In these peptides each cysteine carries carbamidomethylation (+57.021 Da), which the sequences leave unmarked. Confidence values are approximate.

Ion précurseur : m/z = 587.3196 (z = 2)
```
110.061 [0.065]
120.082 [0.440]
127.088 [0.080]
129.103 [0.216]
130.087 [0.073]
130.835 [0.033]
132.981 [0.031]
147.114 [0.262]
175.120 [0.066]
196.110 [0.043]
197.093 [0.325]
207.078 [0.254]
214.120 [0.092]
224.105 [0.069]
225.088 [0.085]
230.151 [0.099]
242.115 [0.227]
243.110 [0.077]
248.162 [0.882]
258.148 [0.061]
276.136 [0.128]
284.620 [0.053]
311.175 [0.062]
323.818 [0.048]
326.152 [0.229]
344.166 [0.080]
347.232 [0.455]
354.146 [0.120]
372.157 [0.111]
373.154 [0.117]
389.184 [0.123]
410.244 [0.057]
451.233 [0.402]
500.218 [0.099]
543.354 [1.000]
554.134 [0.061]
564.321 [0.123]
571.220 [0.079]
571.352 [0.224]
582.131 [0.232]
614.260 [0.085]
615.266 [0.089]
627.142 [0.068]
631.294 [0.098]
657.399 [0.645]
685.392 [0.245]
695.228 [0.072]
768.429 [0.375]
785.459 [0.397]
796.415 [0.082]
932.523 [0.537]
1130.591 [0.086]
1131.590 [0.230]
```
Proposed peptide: [+42.0106]-QAFQNPVVTK
ID confidence: 0.99
Elemental formula: C53H84N14O16
Precursor error: +4.8 ppm
Share of listed intensity explained: 65%
Source protein: RING finger protein 113B (RNF113B, Q8IZP6)
Location: 261-270
Species: Homo sapiens
Neutral mass: 1172.625 Da
Ion assignments: 120.082 [imm. F], 129.103 [y1-H2O], 130.087 [y1-NH3], 147.114 [y1], 214.120 [a2], 224.105 [b2-H2O], 225.088 [b2-NH3], 230.151 [y2-H2O], 242.115 [b2], 243.110 [QN internal], 248.162 [y2], 276.136 [FQ internal], 311.175 [NPV internal], 347.232 [y3], 372.157 [b3-NH3], 389.184 [b3], 410.244 [NPVV internal], 500.218 [b4-NH3], 543.354 [y5], 614.260 [b5-NH3], 631.294 [b5], 657.399 [y6], 768.429 [y7-NH3], 785.459 [y7], 932.523 [y8]

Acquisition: Sample source (organism): Homo sapiens. Peptides were produced with trypsin as the protease. Peptide fragmentation: HCD.